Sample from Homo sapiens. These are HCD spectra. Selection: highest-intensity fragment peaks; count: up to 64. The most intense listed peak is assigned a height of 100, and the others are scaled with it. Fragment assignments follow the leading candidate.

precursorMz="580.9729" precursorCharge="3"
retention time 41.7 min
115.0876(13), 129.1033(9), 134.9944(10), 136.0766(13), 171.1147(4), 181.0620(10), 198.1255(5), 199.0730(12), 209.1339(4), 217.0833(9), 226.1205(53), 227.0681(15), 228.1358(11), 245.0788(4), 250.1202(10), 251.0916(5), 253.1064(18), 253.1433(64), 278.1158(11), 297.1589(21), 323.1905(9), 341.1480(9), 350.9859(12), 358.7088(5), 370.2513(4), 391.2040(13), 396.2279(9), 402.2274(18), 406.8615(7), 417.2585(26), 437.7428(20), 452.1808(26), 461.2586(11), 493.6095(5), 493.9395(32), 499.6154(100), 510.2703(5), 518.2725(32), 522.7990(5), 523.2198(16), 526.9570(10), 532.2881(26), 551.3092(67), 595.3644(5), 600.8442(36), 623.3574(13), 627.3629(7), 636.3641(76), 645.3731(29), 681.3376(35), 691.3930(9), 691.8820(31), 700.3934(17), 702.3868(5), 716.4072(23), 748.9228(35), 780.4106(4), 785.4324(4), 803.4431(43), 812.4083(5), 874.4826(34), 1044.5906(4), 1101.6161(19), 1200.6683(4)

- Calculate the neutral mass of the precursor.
  1739.897 Da, found by subtracting 1.00728 from the m/z and multiplying the difference by 3.

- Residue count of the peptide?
  Number of residues: 17.

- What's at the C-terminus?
  It is lysine (K).

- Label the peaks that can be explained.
  129.1033 = y1-18; 171.1147 = AV internal; 198.1255 = PQ-28 internal; 209.1339 = y3^2; 217.0833 = a2; 226.1205 = PQ internal; 227.0681 = b2-18; 228.1358 = AVG internal; 245.0788 = b2; 297.1589 = PQA internal; 323.1905 = y5^2; 341.1480 = DPQ internal; 358.7088 = y6^2; 396.2279 = PQAV internal; 402.2274 = y7^2; 417.2585 = y3; 437.7428 = y8^2; 452.1808 = b4-18; 499.6154 = y15^3; 510.2703 = PQAVGG internal; 522.7990 = y10^2; 523.2198 = b5-18; 532.2881 = y4; 551.3092 = y11^2; 600.8442 = y12^2; 627.3629 = y5-18; 636.3641 = y13^2; 645.3731 = y5; 691.3930 = y14-18^2; 691.8820 = y14-17^2; 700.3934 = y14^2; 716.4072 = y6; 748.9228 = y15^2; 785.4324 = y7-18; 803.4431 = y7; 874.4826 = y8; 1044.5906 = y10; 1101.6161 = y11

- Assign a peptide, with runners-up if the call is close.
  EDPQAVGGLASALDNRK
Match probability: 99%